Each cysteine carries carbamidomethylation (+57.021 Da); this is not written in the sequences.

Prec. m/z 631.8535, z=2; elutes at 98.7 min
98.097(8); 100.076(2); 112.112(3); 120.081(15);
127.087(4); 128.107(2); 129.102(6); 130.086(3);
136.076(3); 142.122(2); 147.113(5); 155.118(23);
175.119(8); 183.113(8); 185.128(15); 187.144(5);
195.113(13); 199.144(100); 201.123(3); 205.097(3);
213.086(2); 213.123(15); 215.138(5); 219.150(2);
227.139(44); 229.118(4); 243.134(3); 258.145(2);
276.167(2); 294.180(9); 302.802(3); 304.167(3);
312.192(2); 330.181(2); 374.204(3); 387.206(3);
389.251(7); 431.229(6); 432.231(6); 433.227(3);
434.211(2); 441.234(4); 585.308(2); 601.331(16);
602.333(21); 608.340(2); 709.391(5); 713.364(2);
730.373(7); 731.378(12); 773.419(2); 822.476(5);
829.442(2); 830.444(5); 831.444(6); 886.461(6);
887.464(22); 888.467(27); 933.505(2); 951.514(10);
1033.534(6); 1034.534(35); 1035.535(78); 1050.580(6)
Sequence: (+26.02)-VSVELTNSLFK
P(correct): 85%
Not ruled out: another sequence or form, probability 15%
Modifications: an acetaldehyde adduct on the N-terminus | Share of listed intensity explained: 20% | Cleavages seen: 7 of 10 | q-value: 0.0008 | Organism: Mus musculus | Residues the ladder does not order: V1-S2, N7-L9
Fragment annotation:
98.097 → a1
120.081 → Imm-F
129.102 → y1-H2O
130.086 → y1-NH3
147.113 → y1
185.128 → a2
195.113 → b2-H2O
213.123 → b2
294.180 → y2
312.192 → b3
389.251 → y3-H2O
441.234 → b4
608.340 → y5
709.391 → y6
822.476 → y7
933.505 → y8-H2O
951.514 → y8
1050.580 → y9

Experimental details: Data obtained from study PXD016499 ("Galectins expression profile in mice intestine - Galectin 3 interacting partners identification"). Sampled organism(s): Mus musculus. Sample conditions: strain: C57BL/6; material: jejunum enterocytes. Protease used: trypsin. Fragmentation was done with HCD.